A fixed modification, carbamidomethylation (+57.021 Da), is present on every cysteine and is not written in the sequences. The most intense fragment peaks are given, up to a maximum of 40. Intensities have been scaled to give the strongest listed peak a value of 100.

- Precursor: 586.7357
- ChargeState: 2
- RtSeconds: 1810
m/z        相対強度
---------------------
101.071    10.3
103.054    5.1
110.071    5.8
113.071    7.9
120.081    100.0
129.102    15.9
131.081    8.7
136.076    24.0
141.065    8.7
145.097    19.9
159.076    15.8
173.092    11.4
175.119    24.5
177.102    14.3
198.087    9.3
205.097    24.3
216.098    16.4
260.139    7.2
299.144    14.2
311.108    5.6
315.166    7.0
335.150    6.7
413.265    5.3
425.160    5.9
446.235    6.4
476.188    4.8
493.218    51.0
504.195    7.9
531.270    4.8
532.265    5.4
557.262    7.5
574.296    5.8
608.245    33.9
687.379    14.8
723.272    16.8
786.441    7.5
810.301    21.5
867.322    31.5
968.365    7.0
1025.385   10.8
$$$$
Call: FGTGSDDGTCR (0.99)
Precursor mass error: +0.4 ppm
Bonds covered: 9 of 10
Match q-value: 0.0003
Neutral mass: 1171.457 Da
Residues whose order the peaks leave open: G8-T9
Fragment annotation: y1 175.12; y2 335.15; y4 493.22; y5 608.25; y6 723.27; y7 810.30; y8 867.32; y9 968.37; y10 1025.39; b2 205.10; y4-NH3 476.19; y8-H2O 2+ 425.16; y10-H2O 2+ 504.20; a2 177.10; GT-CO internal 131.08; GT-H2O internal 141.07; GT internal 159.08; GTG-H2O internal 198.09; GTG internal 216.10; imm. F 120.08

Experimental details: Species: Arabidopsis thaliana. Sample conditions: genotype: FER-GFP transgenic; treatment: FER-GFP pull-down. The proteins underwent trypsin digestion. Instrument: Q Exactive Plus (fragmentation by HCD).